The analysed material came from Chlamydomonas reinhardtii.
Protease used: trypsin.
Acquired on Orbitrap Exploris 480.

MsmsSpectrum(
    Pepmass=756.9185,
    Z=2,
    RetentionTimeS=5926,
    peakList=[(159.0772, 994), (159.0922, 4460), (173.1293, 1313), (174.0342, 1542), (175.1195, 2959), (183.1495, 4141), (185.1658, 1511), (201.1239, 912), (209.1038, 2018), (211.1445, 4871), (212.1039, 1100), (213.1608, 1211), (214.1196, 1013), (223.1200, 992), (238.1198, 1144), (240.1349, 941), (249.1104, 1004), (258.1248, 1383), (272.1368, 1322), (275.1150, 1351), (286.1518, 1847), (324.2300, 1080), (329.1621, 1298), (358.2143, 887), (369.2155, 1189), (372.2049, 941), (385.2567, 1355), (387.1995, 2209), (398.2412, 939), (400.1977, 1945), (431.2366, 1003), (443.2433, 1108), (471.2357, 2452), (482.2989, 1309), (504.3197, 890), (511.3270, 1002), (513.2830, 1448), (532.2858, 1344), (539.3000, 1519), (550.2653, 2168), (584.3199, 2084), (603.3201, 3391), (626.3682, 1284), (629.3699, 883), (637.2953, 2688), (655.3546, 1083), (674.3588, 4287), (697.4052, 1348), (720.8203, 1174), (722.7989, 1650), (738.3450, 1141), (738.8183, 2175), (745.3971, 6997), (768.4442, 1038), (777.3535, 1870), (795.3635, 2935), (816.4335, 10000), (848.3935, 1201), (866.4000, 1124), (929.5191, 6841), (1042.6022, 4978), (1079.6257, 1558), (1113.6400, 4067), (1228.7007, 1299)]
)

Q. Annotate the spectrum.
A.
ion	m/z
imm. W	159.0922
y1+	175.1195
b3+	214.1196
internal AW	258.1248
y3-NH3+	272.1368
internal AAW	329.1621
a4+	372.2049
b4+	400.1977
y5+	431.2366
a5+	443.2433
b5+	471.2357
y6+	532.2858
b6+	584.3199
y7+	603.3201
y8+	674.3588
b7+	697.4052
y9+	745.3971
b8+	768.4442
y10+	816.4335
y11+	929.5191
y12+	1042.6022
y13+	1113.6400

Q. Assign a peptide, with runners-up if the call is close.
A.
1. AAAWALLAAAATAAGGR (99%)

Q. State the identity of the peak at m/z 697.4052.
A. The ion b7+ gives the peak at m/z 697.4052; it corresponds to the first 7 residues (AAAWALL), charge 1+.

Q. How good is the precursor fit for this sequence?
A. With a calculated m/z of 756.9177, the error comes to +1.0 ppm.